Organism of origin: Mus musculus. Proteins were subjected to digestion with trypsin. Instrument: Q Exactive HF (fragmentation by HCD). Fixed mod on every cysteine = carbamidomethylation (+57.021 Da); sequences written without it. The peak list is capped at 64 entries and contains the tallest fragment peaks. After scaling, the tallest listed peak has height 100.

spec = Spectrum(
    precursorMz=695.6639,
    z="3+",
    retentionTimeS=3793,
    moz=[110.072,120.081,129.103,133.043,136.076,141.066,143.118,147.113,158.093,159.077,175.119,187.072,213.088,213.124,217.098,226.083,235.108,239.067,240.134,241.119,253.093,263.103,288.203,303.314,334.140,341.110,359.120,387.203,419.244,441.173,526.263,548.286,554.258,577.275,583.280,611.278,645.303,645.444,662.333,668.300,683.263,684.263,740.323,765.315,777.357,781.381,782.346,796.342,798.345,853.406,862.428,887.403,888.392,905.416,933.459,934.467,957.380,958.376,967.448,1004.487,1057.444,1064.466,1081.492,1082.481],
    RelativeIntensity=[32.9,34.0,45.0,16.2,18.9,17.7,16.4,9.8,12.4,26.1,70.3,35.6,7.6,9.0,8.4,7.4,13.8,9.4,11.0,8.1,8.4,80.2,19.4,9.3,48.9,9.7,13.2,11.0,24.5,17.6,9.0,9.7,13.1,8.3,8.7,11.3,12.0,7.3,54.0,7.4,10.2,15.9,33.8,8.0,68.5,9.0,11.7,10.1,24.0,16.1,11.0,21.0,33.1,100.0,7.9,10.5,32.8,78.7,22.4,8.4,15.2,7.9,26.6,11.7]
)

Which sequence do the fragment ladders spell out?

The precursor appears at m/z 695.6639 with charge 3+; its neutral mass is 2083.970 Da.

Reading the y ions from the C-terminus, with water plus a proton (19.018) as the start:
y1 175.119: +156.101 = R
y2 288.203: +113.084 = L/I
y3 419.244: +131.041 = M
y4 548.286: +129.042 = E
y5 662.333: +114.047 = N
y6 777.357: +115.024 = D
y7 905.416: +128.059 = Q
y8 1004.487: +99.071 = V
Step from the last y ion to MH+: 1080.49 = a stretch that the mass alone does not identify

The b ions, taken from the N-terminus, build up from a proton (1.007):
b(n) 187.072: +186.065 = a gap (could be W, or A + D, or E + G, in either order)
b(n) 611.278: +424.206 = a stretch that the mass alone does not identify
b(n) 740.323: +129.045 = E
b(n) 853.406: +113.083 = L/I
b(n) 967.448: +114.042 = N
b(n) 1081.492: +114.044 = N

Result: <186.065><424.206>ELNNVQDNEMLR, incomplete where a mass is shown. I and L are not distinguished.

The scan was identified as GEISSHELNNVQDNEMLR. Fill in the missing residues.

- GE: calculated 186.064, observed 186.065
- ISSH: calculated 424.207, observed 424.206
Whole peptide: calculated 2083.959 Da, measured 2083.970.

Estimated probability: 99%
Peaks accounted for: 110.072 immonium H | 158.093 y1-NH3 | 159.077 a2 | 175.119 y1 | 187.072 b2 | 288.203 y2 | 341.110 internal DNE-H2O | 359.120 internal DNE | 419.244 y3 | 441.173 internal SSHE | 548.286 y4 | 611.278 b6 | 645.303 y5-NH3 | 662.333 y5 | 740.323 b7 | 777.357 y6 | 853.406 b8 | 887.403 y7-H2O | 888.392 y7-NH3 | 905.416 y7 | 967.448 b9 | 1004.487 y8 | 1064.466 b10-NH3 | 1081.492 b10